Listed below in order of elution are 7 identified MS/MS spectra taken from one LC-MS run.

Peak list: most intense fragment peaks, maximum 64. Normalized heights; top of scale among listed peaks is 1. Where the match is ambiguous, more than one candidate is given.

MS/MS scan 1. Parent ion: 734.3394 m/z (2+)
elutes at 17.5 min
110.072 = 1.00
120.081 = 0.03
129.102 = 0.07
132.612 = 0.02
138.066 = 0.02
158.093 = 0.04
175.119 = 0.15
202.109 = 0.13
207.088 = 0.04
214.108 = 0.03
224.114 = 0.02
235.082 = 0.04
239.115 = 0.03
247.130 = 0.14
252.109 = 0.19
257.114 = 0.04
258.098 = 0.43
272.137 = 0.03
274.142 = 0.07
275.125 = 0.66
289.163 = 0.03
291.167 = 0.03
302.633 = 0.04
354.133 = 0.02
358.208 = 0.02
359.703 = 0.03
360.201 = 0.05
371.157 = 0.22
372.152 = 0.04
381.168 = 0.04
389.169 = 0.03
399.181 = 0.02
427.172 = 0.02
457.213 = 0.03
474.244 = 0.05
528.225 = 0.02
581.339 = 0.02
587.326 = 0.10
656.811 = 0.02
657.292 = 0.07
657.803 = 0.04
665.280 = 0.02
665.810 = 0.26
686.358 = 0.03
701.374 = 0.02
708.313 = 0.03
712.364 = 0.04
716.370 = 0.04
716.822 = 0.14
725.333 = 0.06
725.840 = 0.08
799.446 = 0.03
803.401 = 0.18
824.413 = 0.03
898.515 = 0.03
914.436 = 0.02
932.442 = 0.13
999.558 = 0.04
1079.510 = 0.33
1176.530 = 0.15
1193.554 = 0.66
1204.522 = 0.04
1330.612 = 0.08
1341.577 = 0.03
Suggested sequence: HHNFESEINANR, probability 0.99
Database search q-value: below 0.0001
Fragment annotation:
110.072 = 1.00 [Imm-H]
120.081 = 0.03 [Imm-F]
129.102 = 0.07 [n/a]
132.612 = 0.02 [n/a]
138.066 = 0.02 [n/a]
158.093 = 0.04 [y1-NH3]
175.119 = 0.15 [y1]
202.109 = 0.13 [n/a]
207.088 = 0.04 [n/a]
214.108 = 0.03 [n/a]
224.114 = 0.02 [int. HN-CO]
235.082 = 0.04 [n/a]
239.115 = 0.03 [n/a]
247.130 = 0.14 [a2]
252.109 = 0.19 [int. HN]
257.114 = 0.04 [b2-H2O]
258.098 = 0.43 [n/a]
272.137 = 0.03 [y2-NH3]
274.142 = 0.07 [n/a]
275.125 = 0.66 [b2]
289.163 = 0.03 [y2]
291.167 = 0.03 [n/a]
302.633 = 0.04 [n/a]
354.133 = 0.02 [n/a]
358.208 = 0.02 [n/a]
359.703 = 0.03 [n/a]
360.201 = 0.05 [y3]
371.157 = 0.22 [b3-H2O]
372.152 = 0.04 [n/a]
381.168 = 0.04 [n/a]
389.169 = 0.03 [b3]
399.181 = 0.02 [int. HNF]
427.172 = 0.02 [n/a]
457.213 = 0.03 [y4-NH3]
474.244 = 0.05 [y4]
528.225 = 0.02 [n/a]
581.339 = 0.02 [n/a]
587.326 = 0.10 [y5]
656.811 = 0.02 [y11-H2O++]
657.292 = 0.07 [y11-NH3++]
657.803 = 0.04 [n/a]
665.280 = 0.02 [b5]
665.810 = 0.26 [y11++]
686.358 = 0.03 [n/a]
701.374 = 0.02 [n/a]
708.313 = 0.03 [n/a]
712.364 = 0.04 [n/a]
716.370 = 0.04 [y6]
716.822 = 0.14 [n/a]
725.333 = 0.06 [parent-H2O++]
725.840 = 0.08 [parent-H2O++ iso1]
799.446 = 0.03 [n/a]
803.401 = 0.18 [y7]
824.413 = 0.03 [n/a]
898.515 = 0.03 [n/a]
914.436 = 0.02 [y8-H2O]
932.442 = 0.13 [y8]
999.558 = 0.04 [n/a]
1079.510 = 0.33 [y9]
1176.530 = 0.15 [y10-NH3]
1193.554 = 0.66 [y10]
1204.522 = 0.04 [n/a]
1330.612 = 0.08 [y11]
1341.577 = 0.03 [n/a]

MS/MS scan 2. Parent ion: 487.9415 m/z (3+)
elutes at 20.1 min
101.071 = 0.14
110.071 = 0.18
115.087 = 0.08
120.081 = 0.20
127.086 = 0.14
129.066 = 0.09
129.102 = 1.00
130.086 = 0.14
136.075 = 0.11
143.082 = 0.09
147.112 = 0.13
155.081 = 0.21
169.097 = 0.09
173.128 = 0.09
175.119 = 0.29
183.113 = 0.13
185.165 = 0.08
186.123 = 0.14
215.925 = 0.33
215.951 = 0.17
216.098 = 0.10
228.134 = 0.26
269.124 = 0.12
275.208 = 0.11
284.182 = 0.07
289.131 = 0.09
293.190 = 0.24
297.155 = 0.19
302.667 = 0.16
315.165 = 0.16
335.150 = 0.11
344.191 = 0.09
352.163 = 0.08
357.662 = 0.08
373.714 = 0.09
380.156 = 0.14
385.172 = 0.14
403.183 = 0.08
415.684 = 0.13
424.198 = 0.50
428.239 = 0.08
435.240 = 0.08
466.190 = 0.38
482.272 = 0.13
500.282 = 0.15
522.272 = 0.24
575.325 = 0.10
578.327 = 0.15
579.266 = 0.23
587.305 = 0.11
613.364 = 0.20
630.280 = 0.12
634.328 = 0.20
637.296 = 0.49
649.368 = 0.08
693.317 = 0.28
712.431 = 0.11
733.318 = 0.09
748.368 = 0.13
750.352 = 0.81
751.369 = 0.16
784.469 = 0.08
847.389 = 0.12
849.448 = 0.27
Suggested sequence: GKLNSIVLDSC[+57.0215]KK, probability 0.99
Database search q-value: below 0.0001
Fragment annotation:
101.071 = 0.14 [n/a]
110.071 = 0.18 [n/a]
115.087 = 0.08 [n/a]
120.081 = 0.20 [n/a]
127.086 = 0.14 [n/a]
129.066 = 0.09 [n/a]
129.102 = 1.00 [y1-H2O]
130.086 = 0.14 [y1-NH3]
136.075 = 0.11 [n/a]
143.082 = 0.09 [n/a]
147.112 = 0.13 [y1]
155.081 = 0.21 [n/a]
169.097 = 0.09 [b2-NH3]
173.128 = 0.09 [n/a]
175.119 = 0.29 [n/a]
183.113 = 0.13 [n/a]
185.165 = 0.08 [n/a]
186.123 = 0.14 [b2]
215.925 = 0.33 [n/a]
215.951 = 0.17 [n/a]
216.098 = 0.10 [n/a]
228.134 = 0.26 [n/a]
269.124 = 0.12 [n/a]
275.208 = 0.11 [y2]
284.182 = 0.07 [n/a]
289.131 = 0.09 [n/a]
293.190 = 0.24 [n/a]
297.155 = 0.19 [n/a]
302.667 = 0.16 [n/a]
315.165 = 0.16 [n/a]
335.150 = 0.11 [n/a]
344.191 = 0.09 [n/a]
352.163 = 0.08 [n/a]
357.662 = 0.08 [n/a]
373.714 = 0.09 [n/a]
380.156 = 0.14 [n/a]
385.172 = 0.14 [n/a]
403.183 = 0.08 [n/a]
415.684 = 0.13 [n/a]
424.198 = 0.50 [n/a]
428.239 = 0.08 [n/a]
435.240 = 0.08 [y3]
466.190 = 0.38 [n/a]
482.272 = 0.13 [n/a]
500.282 = 0.15 [b5]
522.272 = 0.24 [y4]
575.325 = 0.10 [n/a]
578.327 = 0.15 [n/a]
579.266 = 0.23 [n/a]
587.305 = 0.11 [n/a]
613.364 = 0.20 [b6]
630.280 = 0.12 [n/a]
634.328 = 0.20 [n/a]
637.296 = 0.49 [y5]
649.368 = 0.08 [n/a]
693.317 = 0.28 [n/a]
712.431 = 0.11 [b7]
733.318 = 0.09 [n/a]
748.368 = 0.13 [n/a]
750.352 = 0.81 [n/a]
751.369 = 0.16 [n/a]
784.469 = 0.08 [n/a]
847.389 = 0.12 [n/a]
849.448 = 0.27 [y7]

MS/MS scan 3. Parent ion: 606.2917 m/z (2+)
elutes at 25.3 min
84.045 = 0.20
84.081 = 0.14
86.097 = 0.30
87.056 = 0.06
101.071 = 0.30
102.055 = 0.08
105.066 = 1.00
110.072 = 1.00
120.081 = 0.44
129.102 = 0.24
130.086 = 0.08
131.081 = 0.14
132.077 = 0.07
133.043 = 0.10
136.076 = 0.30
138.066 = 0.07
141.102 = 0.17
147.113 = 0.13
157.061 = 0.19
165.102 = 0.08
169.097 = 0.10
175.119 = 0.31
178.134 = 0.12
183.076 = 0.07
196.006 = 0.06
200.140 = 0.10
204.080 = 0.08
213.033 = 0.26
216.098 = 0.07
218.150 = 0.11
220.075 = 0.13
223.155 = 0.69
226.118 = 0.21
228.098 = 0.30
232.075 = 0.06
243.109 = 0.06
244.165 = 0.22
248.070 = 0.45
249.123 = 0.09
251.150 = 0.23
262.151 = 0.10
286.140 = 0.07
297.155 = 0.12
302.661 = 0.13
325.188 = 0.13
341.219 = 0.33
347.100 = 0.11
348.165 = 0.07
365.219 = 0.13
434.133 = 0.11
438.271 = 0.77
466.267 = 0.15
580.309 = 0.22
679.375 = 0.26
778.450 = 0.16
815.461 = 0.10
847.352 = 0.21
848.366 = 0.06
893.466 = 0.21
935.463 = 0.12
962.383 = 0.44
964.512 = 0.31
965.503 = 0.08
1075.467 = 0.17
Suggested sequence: SC[+57.0215]ADVVNTFAK, probability 0.99
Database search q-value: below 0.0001
Fragment annotation:
84.045 = 0.20 [n/a]
84.081 = 0.14 [Imm-K-NH3]
86.097 = 0.30 [n/a]
87.056 = 0.06 [Imm-N]
101.071 = 0.30 [n/a]
102.055 = 0.08 [n/a]
105.066 = 1.00 [n/a]
110.072 = 1.00 [n/a]
120.081 = 0.44 [Imm-F]
129.102 = 0.24 [y1-H2O]
130.086 = 0.08 [y1-NH3]
131.081 = 0.14 [n/a]
132.077 = 0.07 [n/a]
133.043 = 0.10 [Imm-C(cam)]
136.076 = 0.30 [n/a]
138.066 = 0.07 [n/a]
141.102 = 0.17 [n/a]
147.113 = 0.13 [y1]
157.061 = 0.19 [n/a]
165.102 = 0.08 [n/a]
169.097 = 0.10 [n/a]
175.119 = 0.31 [n/a]
178.134 = 0.12 [n/a]
183.076 = 0.07 [n/a]
196.006 = 0.06 [n/a]
200.140 = 0.10 [y2-H2O]
204.080 = 0.08 [n/a]
213.033 = 0.26 [n/a]
216.098 = 0.07 [n/a]
218.150 = 0.11 [y2]
220.075 = 0.13 [a2]
223.155 = 0.69 [n/a]
226.118 = 0.21 [n/a]
228.098 = 0.30 [n/a]
232.075 = 0.06 [n/a]
243.109 = 0.06 [n/a]
244.165 = 0.22 [n/a]
248.070 = 0.45 [b2]
249.123 = 0.09 [n/a]
251.150 = 0.23 [n/a]
262.151 = 0.10 [n/a]
286.140 = 0.07 [int. ADV]
297.155 = 0.12 [n/a]
302.661 = 0.13 [n/a]
325.188 = 0.13 [n/a]
341.219 = 0.33 [n/a]
347.100 = 0.11 [int. C[+57.0215]AD]
348.165 = 0.07 [n/a]
365.219 = 0.13 [y3]
434.133 = 0.11 [b4]
438.271 = 0.77 [n/a]
466.267 = 0.15 [y4]
580.309 = 0.22 [y5]
679.375 = 0.26 [y6]
778.450 = 0.16 [y7]
815.461 = 0.10 [n/a]
847.352 = 0.21 [n/a]
848.366 = 0.06 [n/a]
893.466 = 0.21 [y8]
935.463 = 0.12 [n/a]
962.383 = 0.44 [n/a]
964.512 = 0.31 [y9]
965.503 = 0.08 [n/a]
1075.467 = 0.17 [n/a]

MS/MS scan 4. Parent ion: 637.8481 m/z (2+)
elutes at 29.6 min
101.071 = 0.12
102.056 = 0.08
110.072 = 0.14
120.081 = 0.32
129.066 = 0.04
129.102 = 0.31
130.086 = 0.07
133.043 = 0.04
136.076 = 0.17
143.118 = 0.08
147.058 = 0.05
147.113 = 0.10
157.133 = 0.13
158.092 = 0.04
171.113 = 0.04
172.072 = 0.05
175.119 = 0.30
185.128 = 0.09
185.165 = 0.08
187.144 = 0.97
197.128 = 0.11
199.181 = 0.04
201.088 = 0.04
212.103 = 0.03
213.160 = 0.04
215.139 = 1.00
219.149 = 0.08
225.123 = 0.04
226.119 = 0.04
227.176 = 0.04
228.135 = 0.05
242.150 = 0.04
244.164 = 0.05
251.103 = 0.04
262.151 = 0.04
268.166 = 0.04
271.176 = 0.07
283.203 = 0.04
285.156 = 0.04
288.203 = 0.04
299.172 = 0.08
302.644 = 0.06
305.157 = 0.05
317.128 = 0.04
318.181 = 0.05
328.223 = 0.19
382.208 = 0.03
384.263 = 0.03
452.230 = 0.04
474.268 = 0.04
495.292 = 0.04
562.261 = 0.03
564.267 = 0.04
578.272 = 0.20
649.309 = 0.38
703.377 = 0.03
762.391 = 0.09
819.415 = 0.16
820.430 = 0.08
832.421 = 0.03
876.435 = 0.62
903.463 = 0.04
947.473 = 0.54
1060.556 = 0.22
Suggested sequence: TLLAGGIAGC[+57.0215]VSR, probability 0.99
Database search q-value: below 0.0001
Fragment annotation:
101.071 = 0.12 [int. AG-CO]
102.056 = 0.08 [n/a]
110.072 = 0.14 [n/a]
120.081 = 0.32 [n/a]
129.066 = 0.04 [int. AG]
129.102 = 0.31 [n/a]
130.086 = 0.07 [n/a]
133.043 = 0.04 [Imm-C(cam)]
136.076 = 0.17 [n/a]
143.118 = 0.08 [int. GI-CO]
147.058 = 0.05 [n/a]
147.113 = 0.10 [n/a]
157.133 = 0.13 [int. LA-CO]
158.092 = 0.04 [y1-NH3]
171.113 = 0.04 [int. GI]
172.072 = 0.05 [n/a]
175.119 = 0.30 [y1]
185.128 = 0.09 [int. LA]
185.165 = 0.08 [n/a]
187.144 = 0.97 [a2]
197.128 = 0.11 [b2-H2O]
199.181 = 0.04 [int. LL-CO]
201.088 = 0.04 [n/a]
212.103 = 0.03 [n/a]
213.160 = 0.04 [n/a]
215.139 = 1.00 [b2]
219.149 = 0.08 [n/a]
225.123 = 0.04 [n/a]
226.119 = 0.04 [n/a]
227.176 = 0.04 [int. LL]
228.135 = 0.05 [int. GGI]
242.150 = 0.04 [int. LAG]
244.164 = 0.05 [n/a]
251.103 = 0.04 [n/a]
262.151 = 0.04 [y2]
268.166 = 0.04 [n/a]
271.176 = 0.07 [n/a]
283.203 = 0.04 [n/a]
285.156 = 0.04 [n/a]
288.203 = 0.04 [n/a]
299.172 = 0.08 [int. LAGG]
302.644 = 0.06 [n/a]
305.157 = 0.05 [n/a]
317.128 = 0.04 [int. GC[+57.0215]V]
318.181 = 0.05 [n/a]
328.223 = 0.19 [b3]
382.208 = 0.03 [n/a]
384.263 = 0.03 [n/a]
452.230 = 0.04 [n/a]
474.268 = 0.04 [n/a]
495.292 = 0.04 [b6-H2O]
562.261 = 0.03 [n/a]
564.267 = 0.04 [n/a]
578.272 = 0.20 [y5]
649.309 = 0.38 [y6]
703.377 = 0.03 [n/a]
762.391 = 0.09 [y7]
819.415 = 0.16 [y8]
820.430 = 0.08 [n/a]
832.421 = 0.03 [n/a]
876.435 = 0.62 [y9]
903.463 = 0.04 [n/a]
947.473 = 0.54 [y10]
1060.556 = 0.22 [y11]

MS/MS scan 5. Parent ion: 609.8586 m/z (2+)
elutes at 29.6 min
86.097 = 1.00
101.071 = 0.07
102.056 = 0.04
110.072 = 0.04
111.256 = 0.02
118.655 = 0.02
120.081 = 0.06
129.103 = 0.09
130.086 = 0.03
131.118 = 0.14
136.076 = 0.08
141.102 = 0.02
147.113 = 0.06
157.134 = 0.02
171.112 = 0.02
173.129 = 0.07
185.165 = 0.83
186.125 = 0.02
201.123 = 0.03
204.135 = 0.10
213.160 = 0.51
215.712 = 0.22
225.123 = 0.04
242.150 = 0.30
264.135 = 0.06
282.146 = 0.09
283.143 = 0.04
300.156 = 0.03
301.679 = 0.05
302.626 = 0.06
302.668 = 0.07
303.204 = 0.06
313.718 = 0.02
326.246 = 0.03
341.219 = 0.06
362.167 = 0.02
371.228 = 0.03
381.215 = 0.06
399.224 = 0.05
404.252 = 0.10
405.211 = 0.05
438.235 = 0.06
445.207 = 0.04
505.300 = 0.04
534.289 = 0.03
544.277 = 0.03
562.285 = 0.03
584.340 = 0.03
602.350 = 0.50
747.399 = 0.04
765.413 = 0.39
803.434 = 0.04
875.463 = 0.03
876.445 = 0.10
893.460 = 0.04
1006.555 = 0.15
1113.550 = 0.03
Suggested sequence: IVLQYPTTVGK, probability 0.99
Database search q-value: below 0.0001
Fragment annotation:
86.097 = 1.00 [Imm-L/I]
101.071 = 0.07 [Imm-Q]
102.056 = 0.04 [n/a]
110.072 = 0.04 [n/a]
111.256 = 0.02 [n/a]
118.655 = 0.02 [n/a]
120.081 = 0.06 [n/a]
129.103 = 0.09 [y1-H2O]
130.086 = 0.03 [y1-NH3]
131.118 = 0.14 [n/a]
136.076 = 0.08 [Imm-Y]
141.102 = 0.02 [n/a]
147.113 = 0.06 [y1]
157.134 = 0.02 [n/a]
171.112 = 0.02 [n/a]
173.129 = 0.07 [int. TV-CO]
185.165 = 0.83 [a2]
186.125 = 0.02 [y2-H2O]
201.123 = 0.03 [int. TV]
204.135 = 0.10 [y2]
213.160 = 0.51 [b2]
215.712 = 0.22 [n/a]
225.123 = 0.04 [n/a]
242.150 = 0.30 [int. LQ]
264.135 = 0.06 [n/a]
282.146 = 0.09 [int. PTT-H2O]
283.143 = 0.04 [n/a]
300.156 = 0.03 [int. PTT]
301.679 = 0.05 [y6++]
302.626 = 0.06 [n/a]
302.668 = 0.07 [n/a]
303.204 = 0.06 [y3]
313.718 = 0.02 [n/a]
326.246 = 0.03 [b3]
341.219 = 0.06 [int. VLQ]
362.167 = 0.02 [n/a]
371.228 = 0.03 [n/a]
381.215 = 0.06 [n/a]
399.224 = 0.05 [int. PTTV]
404.252 = 0.10 [y4]
405.211 = 0.05 [int. LQY]
438.235 = 0.06 [y8-H2O++]
445.207 = 0.04 [n/a]
505.300 = 0.04 [y5]
534.289 = 0.03 [n/a]
544.277 = 0.03 [n/a]
562.285 = 0.03 [n/a]
584.340 = 0.03 [y6-H2O]
602.350 = 0.50 [y6]
747.399 = 0.04 [y7-H2O]
765.413 = 0.39 [y7]
803.434 = 0.04 [n/a]
875.463 = 0.03 [y8-H2O]
876.445 = 0.10 [y8-NH3]
893.460 = 0.04 [y8]
1006.555 = 0.15 [y9]
1113.550 = 0.03 [n/a]

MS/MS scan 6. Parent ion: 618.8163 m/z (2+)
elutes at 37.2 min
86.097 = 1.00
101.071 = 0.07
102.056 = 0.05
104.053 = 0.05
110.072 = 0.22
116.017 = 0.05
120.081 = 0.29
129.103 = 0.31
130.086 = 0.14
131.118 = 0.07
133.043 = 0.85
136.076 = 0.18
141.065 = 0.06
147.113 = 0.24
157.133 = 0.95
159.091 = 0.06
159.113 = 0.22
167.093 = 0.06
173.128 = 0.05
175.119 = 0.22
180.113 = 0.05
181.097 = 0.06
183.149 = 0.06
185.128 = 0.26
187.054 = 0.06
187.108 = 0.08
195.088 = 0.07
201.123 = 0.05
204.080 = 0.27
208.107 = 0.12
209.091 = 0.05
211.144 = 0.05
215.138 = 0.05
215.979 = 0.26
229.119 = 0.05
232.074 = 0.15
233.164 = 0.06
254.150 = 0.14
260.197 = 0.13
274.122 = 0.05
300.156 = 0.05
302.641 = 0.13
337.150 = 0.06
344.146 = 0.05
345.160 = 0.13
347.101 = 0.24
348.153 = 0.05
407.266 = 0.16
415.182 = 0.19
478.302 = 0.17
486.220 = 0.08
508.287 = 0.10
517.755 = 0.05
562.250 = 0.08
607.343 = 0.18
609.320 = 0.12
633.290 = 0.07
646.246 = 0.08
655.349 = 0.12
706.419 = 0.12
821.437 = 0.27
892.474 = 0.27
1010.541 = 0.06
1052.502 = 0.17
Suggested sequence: ALC[+57.0215]ADVEAFIK, probability 0.99
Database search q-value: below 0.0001
Fragment annotation:
86.097 = 1.00 [Imm-L/I]
101.071 = 0.07 [n/a]
102.056 = 0.05 [Imm-E]
104.053 = 0.05 [n/a]
110.072 = 0.22 [n/a]
116.017 = 0.05 [n/a]
120.081 = 0.29 [Imm-F]
129.103 = 0.31 [y1-H2O]
130.086 = 0.14 [y1-NH3]
131.118 = 0.07 [n/a]
133.043 = 0.85 [Imm-C(cam)]
136.076 = 0.18 [n/a]
141.065 = 0.06 [n/a]
147.113 = 0.24 [y1]
157.133 = 0.95 [a2]
159.091 = 0.06 [n/a]
159.113 = 0.22 [n/a]
167.093 = 0.06 [n/a]
173.128 = 0.05 [n/a]
175.119 = 0.22 [n/a]
180.113 = 0.05 [n/a]
181.097 = 0.06 [n/a]
183.149 = 0.06 [n/a]
185.128 = 0.26 [b2]
187.054 = 0.06 [n/a]
187.108 = 0.08 [n/a]
195.088 = 0.07 [n/a]
201.123 = 0.05 [int. VE-CO]
204.080 = 0.27 [int. C[+57.0215]A-CO]
208.107 = 0.12 [n/a]
209.091 = 0.05 [n/a]
211.144 = 0.05 [n/a]
215.138 = 0.05 [n/a]
215.979 = 0.26 [n/a]
229.119 = 0.05 [int. VE]
232.074 = 0.15 [int. C[+57.0215]A]
233.164 = 0.06 [n/a]
254.150 = 0.14 [n/a]
260.197 = 0.13 [y2]
274.122 = 0.05 [int. LC[+57.0215]]
300.156 = 0.05 [int. VEA]
302.641 = 0.13 [n/a]
337.150 = 0.06 [n/a]
344.146 = 0.05 [int. DVE]
345.160 = 0.13 [b3]
347.101 = 0.24 [int. C[+57.0215]AD]
348.153 = 0.05 [int. EAF]
407.266 = 0.16 [y3]
415.182 = 0.19 [int. ADVE]
478.302 = 0.17 [y4]
486.220 = 0.08 [n/a]
508.287 = 0.10 [n/a]
517.755 = 0.05 [y9-H2O++]
562.250 = 0.08 [n/a]
607.343 = 0.18 [y5]
609.320 = 0.12 [n/a]
633.290 = 0.07 [n/a]
646.246 = 0.08 [n/a]
655.349 = 0.12 [n/a]
706.419 = 0.12 [y6]
821.437 = 0.27 [y7]
892.474 = 0.27 [y8]
1010.541 = 0.06 [n/a]
1052.502 = 0.17 [y9]

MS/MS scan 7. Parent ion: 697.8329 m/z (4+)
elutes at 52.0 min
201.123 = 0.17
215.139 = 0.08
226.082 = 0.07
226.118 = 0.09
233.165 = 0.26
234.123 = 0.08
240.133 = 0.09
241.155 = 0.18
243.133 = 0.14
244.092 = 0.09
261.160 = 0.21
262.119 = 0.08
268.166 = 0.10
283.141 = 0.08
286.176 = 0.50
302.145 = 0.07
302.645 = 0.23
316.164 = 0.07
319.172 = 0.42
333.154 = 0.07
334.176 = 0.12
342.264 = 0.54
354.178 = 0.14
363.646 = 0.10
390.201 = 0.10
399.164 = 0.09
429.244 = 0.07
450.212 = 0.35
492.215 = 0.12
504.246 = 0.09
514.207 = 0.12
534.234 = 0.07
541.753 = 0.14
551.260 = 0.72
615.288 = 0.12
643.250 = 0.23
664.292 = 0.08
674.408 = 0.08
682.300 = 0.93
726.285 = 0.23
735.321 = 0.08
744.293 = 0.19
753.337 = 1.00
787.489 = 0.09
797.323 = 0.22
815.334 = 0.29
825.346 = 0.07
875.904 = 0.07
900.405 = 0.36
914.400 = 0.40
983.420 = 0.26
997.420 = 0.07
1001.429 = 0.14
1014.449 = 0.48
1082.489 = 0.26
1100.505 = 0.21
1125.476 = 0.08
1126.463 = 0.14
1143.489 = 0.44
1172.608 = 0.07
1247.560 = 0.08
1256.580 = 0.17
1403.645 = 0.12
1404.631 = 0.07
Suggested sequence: SVVPGAGAC[+57.0215]ETAVSVFLENFAMTMGSR, probability 0.90
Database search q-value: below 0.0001
Fragment annotation:
201.123 = 0.17 [n/a]
215.139 = 0.08 [int. LE-CO]
226.082 = 0.07 [int. EN-H2O]
226.118 = 0.09 [int. PGA]
233.165 = 0.26 [int. FL-CO]
234.123 = 0.08 [int. NF-CO]
240.133 = 0.09 [n/a]
241.155 = 0.18 [n/a]
243.133 = 0.14 [int. LE]
244.092 = 0.09 [int. EN]
261.160 = 0.21 [int. FL]
262.119 = 0.08 [int. NF]
268.166 = 0.10 [b3-H2O]
283.141 = 0.08 [int. PGAG]
286.176 = 0.50 [b3]
302.145 = 0.07 [y3-NH3]
302.645 = 0.23 [n/a]
316.164 = 0.07 [int. SVF-H2O]
319.172 = 0.42 [y3]
333.154 = 0.07 [int. NFA]
334.176 = 0.12 [int. SVF]
342.264 = 0.54 [n/a]
354.178 = 0.14 [int. PGAGA]
363.646 = 0.10 [n/a]
390.201 = 0.10 [int. FLE]
399.164 = 0.09 [n/a]
429.244 = 0.07 [n/a]
450.212 = 0.35 [y4]
492.215 = 0.12 [n/a]
504.246 = 0.09 [int. FLEN]
514.207 = 0.12 [int. PGAGAC[+57.0215]]
534.234 = 0.07 [y5-NH3]
541.753 = 0.14 [n/a]
551.260 = 0.72 [y5]
615.288 = 0.12 [n/a]
643.250 = 0.23 [n/a]
664.292 = 0.08 [y6-H2O]
674.408 = 0.08 [n/a]
682.300 = 0.93 [y6]
726.285 = 0.23 [n/a]
735.321 = 0.08 [y7-H2O]
744.293 = 0.19 [n/a]
753.337 = 1.00 [y7]
787.489 = 0.09 [n/a]
797.323 = 0.22 [n/a]
815.334 = 0.29 [n/a]
825.346 = 0.07 [n/a]
875.904 = 0.07 [n/a]
900.405 = 0.36 [y8]
914.400 = 0.40 [n/a]
983.420 = 0.26 [n/a]
997.420 = 0.07 [y9-NH3]
1001.429 = 0.14 [n/a]
1014.449 = 0.48 [y9]
1082.489 = 0.26 [b12-H2O]
1100.505 = 0.21 [b12]
1125.476 = 0.08 [y10-H2O]
1126.463 = 0.14 [y10-NH3]
1143.489 = 0.44 [y10]
1172.608 = 0.07 [n/a]
1247.560 = 0.08 [n/a]
1256.580 = 0.17 [y11]
1403.645 = 0.12 [y12]
1404.631 = 0.07 [n/a]

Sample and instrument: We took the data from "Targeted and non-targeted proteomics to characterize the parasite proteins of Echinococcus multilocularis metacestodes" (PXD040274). Species: Echinococcus multilocularis. Conditions of this sample: material: metacestode vesicle tissue; method: nanoLC C18, Q Exactive, data-dependent label-free. Digestion: trypsin. Ion dissociation was performed by HCD.